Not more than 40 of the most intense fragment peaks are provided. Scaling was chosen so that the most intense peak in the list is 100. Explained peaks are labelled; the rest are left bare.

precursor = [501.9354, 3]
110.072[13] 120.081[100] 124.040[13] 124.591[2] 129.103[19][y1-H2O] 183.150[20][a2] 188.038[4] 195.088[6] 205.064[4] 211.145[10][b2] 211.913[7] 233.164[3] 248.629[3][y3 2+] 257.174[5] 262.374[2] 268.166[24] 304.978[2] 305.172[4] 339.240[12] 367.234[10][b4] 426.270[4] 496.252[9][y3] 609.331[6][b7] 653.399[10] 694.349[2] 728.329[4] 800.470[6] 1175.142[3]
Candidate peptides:
#1 IPVGNAGNITAYWK	weak, 60%
#2 something unlisted	weak, 40%
Observed mass: 1502.784 Da

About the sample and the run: Biological source: Bacillus subtilis subsp. subtilis str. 168. Sample conditions: strain: 168. Proteolytic enzyme: trypsin. The measurements were made on Q Exactive.